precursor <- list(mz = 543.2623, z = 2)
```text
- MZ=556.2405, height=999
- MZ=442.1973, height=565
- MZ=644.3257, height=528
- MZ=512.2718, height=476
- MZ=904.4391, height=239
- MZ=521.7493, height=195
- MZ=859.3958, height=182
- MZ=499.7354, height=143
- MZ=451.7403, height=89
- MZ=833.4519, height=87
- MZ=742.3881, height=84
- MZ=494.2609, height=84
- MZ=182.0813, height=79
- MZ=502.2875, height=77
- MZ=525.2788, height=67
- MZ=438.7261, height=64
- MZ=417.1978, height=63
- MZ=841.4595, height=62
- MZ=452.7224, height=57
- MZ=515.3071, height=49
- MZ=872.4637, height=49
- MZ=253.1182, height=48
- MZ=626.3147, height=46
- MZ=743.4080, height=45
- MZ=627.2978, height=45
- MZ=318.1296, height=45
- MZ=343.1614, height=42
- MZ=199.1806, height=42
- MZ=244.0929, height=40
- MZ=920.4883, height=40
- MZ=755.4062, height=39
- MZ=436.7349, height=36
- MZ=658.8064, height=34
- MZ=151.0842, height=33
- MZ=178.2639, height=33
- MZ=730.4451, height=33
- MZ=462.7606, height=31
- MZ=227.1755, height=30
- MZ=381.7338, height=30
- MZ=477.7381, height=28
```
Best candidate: ITTDVNPYY
Confidence in the match: probable, 90%
Theoretical neutral mass: 1084.5077 Da; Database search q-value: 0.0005; Protein: Leucine--tRNA ligase, cytoplasmic (LARS1, Q9P2J5); Location: 206-214
Labelled peaks:
  182.0813 y1
  318.1296 internal TTD
  417.1978 internal TTDV
  442.1973 y3
  512.2718 b5-H2O
  556.2405 y4
  626.3147 b6-H2O
  627.2978 b6-NH3
  644.3257 b6
  904.4391 b8

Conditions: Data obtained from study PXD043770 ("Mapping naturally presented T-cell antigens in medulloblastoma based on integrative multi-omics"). Material from Homo sapiens was analysed. Sample conditions: material: brain tumor tissue; clinical group: medulloblastoma; extract: HLA class I immunoprecipitation (W6/32). The peptides were not produced by a protease digestion step. Spectra were acquired by CID fragmentation; the instrument was Orbitrap Fusion Lumos.